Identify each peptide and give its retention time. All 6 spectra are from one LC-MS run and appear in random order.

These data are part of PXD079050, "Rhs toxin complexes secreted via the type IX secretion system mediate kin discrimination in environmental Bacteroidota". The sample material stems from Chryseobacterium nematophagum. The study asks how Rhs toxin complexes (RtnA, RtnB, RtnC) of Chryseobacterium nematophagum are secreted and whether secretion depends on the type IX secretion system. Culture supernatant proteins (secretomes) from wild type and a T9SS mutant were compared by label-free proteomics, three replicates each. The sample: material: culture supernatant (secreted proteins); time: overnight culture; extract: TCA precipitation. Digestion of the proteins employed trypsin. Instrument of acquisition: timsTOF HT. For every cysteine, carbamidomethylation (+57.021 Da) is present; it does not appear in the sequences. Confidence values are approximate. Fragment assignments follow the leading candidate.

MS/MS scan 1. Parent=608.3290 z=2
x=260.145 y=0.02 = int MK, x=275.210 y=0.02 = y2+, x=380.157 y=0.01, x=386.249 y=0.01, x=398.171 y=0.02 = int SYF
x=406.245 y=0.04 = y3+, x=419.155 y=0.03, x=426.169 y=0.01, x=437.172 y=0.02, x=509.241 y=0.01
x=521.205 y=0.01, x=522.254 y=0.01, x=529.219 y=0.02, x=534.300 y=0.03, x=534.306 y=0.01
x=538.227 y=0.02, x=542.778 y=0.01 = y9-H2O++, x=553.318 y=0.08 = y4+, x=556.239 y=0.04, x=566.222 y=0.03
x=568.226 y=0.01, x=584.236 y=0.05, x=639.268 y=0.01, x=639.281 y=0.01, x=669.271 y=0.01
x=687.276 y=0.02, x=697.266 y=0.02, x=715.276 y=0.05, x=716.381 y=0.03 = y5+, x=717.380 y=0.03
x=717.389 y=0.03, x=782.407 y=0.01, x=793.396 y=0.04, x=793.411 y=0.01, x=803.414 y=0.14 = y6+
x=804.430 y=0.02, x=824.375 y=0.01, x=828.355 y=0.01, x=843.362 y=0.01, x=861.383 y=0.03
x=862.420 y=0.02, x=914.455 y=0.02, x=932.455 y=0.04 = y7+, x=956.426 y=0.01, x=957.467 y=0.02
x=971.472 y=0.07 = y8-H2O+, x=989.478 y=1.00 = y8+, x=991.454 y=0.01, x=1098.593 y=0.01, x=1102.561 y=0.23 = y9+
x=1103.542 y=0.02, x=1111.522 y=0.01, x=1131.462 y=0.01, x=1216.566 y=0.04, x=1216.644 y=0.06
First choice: IIGESYFMKK [almost certain, 99%]
RT: 33.2 min

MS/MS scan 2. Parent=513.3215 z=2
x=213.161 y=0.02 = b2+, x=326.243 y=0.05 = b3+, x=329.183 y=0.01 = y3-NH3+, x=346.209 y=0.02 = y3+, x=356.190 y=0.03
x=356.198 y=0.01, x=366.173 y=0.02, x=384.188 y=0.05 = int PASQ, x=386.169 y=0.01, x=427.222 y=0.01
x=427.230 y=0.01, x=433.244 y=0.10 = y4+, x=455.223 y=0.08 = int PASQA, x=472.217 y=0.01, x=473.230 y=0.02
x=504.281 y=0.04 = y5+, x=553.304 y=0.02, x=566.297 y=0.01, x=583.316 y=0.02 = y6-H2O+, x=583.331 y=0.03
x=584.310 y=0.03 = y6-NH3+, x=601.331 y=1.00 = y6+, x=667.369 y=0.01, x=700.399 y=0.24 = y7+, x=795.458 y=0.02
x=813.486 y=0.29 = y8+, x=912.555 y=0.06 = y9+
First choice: IVLVPASQAK [almost certain, 99%]
RT: 30.6 min

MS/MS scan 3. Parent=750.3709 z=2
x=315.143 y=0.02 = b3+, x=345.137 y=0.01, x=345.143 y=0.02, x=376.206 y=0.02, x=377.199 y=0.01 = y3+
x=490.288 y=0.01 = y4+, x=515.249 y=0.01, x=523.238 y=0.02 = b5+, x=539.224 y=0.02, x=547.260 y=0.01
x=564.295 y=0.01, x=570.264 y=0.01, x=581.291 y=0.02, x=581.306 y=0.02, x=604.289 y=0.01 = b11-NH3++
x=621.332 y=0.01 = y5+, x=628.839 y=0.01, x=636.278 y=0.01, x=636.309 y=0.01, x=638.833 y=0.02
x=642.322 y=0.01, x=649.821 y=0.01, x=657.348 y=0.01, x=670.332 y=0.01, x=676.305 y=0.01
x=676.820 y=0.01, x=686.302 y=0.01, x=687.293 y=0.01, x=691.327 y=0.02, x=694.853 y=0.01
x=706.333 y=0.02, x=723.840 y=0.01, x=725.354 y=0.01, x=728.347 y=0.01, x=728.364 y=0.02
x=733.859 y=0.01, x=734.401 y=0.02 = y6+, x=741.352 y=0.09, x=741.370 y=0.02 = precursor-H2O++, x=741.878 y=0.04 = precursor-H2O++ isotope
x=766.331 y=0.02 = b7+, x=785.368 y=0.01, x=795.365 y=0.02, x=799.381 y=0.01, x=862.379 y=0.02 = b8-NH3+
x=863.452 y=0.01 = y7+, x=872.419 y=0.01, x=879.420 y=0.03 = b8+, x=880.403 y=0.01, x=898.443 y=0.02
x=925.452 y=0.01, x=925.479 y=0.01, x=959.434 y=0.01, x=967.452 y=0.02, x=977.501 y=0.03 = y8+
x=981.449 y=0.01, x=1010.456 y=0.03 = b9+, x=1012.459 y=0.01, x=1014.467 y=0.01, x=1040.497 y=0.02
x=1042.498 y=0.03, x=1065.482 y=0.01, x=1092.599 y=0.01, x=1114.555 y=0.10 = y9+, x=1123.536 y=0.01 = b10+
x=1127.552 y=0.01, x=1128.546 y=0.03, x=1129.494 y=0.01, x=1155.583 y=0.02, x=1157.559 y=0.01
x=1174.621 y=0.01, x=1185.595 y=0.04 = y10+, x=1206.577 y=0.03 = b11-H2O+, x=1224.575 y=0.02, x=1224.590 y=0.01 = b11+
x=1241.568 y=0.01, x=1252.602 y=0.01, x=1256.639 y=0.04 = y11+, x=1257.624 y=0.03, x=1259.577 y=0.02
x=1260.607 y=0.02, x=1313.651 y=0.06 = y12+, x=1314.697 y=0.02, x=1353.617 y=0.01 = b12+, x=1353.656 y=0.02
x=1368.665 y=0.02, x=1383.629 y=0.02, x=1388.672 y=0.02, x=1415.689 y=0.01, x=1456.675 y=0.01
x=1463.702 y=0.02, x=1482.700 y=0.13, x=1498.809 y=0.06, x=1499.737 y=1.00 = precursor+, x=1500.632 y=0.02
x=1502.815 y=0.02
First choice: WGAAHNEIMLTEK [almost certain, 99%]
RT: 31.2 min

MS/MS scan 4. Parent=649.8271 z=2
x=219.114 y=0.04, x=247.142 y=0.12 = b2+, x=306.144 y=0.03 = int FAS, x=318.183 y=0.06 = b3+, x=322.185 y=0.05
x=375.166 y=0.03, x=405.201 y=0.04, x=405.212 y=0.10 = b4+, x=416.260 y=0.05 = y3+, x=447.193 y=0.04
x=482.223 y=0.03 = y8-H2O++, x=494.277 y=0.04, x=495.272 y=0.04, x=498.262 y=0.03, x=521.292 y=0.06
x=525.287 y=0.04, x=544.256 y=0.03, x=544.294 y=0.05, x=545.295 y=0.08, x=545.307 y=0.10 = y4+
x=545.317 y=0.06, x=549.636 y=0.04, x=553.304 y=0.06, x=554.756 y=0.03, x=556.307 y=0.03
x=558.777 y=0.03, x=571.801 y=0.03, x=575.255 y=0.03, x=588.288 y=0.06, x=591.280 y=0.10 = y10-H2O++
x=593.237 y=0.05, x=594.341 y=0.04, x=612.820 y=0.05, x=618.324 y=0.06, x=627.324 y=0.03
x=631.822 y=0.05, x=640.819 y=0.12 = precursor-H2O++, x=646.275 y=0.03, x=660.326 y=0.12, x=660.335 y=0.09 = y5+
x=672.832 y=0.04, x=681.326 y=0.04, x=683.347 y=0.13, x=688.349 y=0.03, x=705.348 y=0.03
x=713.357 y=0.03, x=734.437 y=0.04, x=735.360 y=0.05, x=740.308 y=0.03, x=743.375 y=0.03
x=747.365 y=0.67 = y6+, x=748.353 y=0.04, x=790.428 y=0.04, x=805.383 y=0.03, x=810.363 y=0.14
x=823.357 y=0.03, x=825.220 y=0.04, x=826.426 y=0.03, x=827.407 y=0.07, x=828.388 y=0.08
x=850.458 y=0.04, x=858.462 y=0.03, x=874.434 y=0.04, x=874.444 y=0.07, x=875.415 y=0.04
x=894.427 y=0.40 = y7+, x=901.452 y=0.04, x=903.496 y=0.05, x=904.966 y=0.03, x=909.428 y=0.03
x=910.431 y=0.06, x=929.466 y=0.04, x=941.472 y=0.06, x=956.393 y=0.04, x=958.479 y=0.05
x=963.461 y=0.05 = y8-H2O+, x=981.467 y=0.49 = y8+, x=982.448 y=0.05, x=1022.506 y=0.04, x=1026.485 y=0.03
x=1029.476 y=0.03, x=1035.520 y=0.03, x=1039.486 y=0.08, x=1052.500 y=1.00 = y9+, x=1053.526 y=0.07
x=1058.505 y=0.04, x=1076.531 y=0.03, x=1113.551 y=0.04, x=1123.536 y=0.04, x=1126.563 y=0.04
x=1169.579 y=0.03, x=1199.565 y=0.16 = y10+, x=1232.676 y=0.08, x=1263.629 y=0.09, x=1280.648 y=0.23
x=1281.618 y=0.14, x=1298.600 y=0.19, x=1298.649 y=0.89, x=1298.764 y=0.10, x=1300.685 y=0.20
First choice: VFASFSDEQIR [almost certain, 99%]
RT: 36.2 min

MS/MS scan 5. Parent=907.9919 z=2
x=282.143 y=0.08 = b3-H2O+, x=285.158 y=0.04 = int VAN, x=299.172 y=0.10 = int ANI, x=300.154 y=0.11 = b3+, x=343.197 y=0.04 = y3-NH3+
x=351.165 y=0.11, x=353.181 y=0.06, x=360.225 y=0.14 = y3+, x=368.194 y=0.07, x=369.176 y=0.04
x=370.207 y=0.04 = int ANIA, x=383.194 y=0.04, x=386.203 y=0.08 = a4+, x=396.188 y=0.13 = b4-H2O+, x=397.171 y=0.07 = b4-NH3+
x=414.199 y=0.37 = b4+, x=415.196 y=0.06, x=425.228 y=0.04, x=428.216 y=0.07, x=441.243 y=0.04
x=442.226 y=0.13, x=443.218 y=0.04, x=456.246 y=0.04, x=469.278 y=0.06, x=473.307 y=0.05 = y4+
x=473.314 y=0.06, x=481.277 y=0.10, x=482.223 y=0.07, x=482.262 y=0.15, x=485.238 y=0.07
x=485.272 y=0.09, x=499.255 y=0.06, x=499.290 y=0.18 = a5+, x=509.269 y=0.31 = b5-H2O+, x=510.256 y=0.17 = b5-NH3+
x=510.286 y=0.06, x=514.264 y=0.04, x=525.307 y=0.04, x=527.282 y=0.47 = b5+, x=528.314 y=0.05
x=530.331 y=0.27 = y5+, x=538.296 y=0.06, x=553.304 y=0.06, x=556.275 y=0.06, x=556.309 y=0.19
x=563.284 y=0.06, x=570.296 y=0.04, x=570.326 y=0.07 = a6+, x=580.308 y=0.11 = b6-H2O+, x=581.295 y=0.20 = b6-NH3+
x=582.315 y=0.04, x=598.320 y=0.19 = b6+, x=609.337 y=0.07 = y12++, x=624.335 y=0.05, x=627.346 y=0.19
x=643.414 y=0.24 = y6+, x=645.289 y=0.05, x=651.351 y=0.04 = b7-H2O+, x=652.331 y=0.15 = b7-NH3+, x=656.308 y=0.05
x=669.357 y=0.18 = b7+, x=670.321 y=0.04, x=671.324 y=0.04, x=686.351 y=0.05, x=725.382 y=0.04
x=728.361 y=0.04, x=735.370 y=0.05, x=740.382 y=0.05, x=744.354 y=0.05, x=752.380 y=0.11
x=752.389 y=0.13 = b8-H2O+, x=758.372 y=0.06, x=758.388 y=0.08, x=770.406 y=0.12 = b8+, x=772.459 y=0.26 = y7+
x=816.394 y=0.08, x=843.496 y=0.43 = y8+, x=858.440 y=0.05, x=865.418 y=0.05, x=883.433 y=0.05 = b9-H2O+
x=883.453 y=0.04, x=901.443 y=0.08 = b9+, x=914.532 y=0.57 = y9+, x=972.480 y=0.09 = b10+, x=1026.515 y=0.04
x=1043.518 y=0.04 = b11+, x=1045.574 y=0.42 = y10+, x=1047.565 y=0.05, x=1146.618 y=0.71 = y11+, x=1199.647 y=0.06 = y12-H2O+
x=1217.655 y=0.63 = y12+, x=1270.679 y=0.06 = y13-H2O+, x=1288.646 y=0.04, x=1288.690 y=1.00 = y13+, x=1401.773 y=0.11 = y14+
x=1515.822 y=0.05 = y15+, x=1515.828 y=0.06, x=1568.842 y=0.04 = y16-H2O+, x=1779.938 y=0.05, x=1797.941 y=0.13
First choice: EVANIAATMAAELGLNVK [almost certain, 99%]
RT: 68.8 min

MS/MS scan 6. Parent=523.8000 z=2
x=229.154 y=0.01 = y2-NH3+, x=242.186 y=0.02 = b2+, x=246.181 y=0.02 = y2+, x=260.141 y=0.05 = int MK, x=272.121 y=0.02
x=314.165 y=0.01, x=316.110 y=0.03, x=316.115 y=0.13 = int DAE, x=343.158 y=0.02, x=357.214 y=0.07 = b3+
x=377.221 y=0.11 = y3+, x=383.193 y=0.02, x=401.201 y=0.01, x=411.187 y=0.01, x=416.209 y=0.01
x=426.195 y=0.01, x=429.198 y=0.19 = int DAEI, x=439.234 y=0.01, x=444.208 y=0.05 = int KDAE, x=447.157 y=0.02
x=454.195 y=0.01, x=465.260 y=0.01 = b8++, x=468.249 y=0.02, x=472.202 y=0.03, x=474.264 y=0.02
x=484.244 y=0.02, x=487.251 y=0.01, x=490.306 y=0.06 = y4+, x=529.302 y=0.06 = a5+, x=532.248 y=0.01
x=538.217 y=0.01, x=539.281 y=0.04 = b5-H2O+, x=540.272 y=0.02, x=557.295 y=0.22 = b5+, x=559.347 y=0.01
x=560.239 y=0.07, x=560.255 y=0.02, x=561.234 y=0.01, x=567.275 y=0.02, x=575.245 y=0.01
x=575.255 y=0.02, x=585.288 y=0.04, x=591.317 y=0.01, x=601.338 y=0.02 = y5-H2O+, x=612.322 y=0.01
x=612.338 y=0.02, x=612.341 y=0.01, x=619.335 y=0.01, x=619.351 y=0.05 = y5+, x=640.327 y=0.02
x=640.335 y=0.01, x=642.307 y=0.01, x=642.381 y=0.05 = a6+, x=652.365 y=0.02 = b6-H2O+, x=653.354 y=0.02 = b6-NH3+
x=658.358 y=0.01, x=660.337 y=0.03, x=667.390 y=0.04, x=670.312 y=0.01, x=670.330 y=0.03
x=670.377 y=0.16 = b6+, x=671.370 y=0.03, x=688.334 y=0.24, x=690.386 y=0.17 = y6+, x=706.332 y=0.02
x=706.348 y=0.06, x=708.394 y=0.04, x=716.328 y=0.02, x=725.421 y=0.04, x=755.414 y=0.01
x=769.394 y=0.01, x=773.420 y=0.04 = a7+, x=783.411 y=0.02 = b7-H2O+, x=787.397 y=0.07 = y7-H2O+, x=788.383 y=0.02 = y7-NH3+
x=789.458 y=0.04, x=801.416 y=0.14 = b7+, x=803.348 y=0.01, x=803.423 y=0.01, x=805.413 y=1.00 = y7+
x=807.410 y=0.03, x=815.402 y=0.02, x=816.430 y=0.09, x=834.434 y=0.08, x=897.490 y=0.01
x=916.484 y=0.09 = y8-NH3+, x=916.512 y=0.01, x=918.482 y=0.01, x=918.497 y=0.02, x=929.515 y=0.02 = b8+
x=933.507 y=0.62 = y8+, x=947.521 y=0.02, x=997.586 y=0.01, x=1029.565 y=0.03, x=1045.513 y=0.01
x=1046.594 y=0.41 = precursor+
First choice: IKDAEIMKV [almost certain, 99%]
RT: 27.8 min